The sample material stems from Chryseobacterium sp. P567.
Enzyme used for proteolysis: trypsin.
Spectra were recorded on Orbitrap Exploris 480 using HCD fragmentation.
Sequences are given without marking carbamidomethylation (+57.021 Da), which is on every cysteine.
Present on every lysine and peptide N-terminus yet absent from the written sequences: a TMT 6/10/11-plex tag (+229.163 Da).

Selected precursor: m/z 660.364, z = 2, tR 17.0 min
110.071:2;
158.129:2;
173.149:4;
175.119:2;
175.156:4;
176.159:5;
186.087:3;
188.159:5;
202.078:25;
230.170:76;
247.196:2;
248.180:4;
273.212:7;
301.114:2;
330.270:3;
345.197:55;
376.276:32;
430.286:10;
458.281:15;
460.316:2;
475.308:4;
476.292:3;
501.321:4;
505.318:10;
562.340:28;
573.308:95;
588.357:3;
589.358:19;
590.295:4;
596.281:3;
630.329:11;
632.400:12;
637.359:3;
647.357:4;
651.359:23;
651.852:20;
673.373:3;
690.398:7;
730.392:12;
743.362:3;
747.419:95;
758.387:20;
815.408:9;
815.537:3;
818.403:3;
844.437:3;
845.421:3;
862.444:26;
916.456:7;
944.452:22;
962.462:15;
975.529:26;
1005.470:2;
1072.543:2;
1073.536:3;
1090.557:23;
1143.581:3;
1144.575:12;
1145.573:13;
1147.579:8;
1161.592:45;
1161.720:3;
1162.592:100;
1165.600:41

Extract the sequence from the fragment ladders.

Neutral precursor mass: 1318.713 Da, from m/z 660.364 at charge 2+.

y ions in order from the C-terminus, measured from water plus a proton (19.018):
y1 376.276: +357.258 = K(+229.16)
y2 505.318: +129.042 = E
y3 562.340: +57.022 = G
y4 690.398: +128.058 = Q
y5 747.419: +57.021 = G
y6 862.444: +115.025 = D
y7 975.529: +113.085 = L/I
From the final y ion to the full peptide (MH+): 344.19 = D with the terminal +229.16

For the b series, read from the N-terminus and start from a proton (1.007):
b1 345.197: +344.190 = D with the terminal +229.16
b2 458.281: +113.084 = L/I
b3 573.308: +115.027 = D
b4 630.329: +57.021 = G
b5 758.387: +128.058 = Q
b6 815.408: +57.021 = G
b7 944.452: +129.044 = E
Delta mass, final b ion to full peptide (MH+ minus water): 357.26 = K(+229.16)

Assigned peptide DLDGQGEK, theoretical mass 1318.713 Da. Note that the steps do not separate L from I.

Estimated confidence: confident
Peaks accounted for: 376.276 -> y1, 505.318 -> y2, 562.340 -> y3, 690.398 -> y4, 747.419 -> y5, 862.444 -> y6, 975.529 -> y7, 345.197 -> b1, 458.281 -> b2, 573.308 -> b3, 630.329 -> b4, 758.387 -> b5, 815.408 -> b6, 944.452 -> b7, 673.373 -> y4-17, 730.392 -> y5-17, 844.437 -> y6-18, 845.421 -> y6-17, 430.286 -> a2, 916.456 -> a7, 651.359 -> precursor-18^2+, 651.852 -> precursor-17^2+, 186.087 -> internal-GQ, 301.114 -> internal-DGQ, 230.170 -> intact tag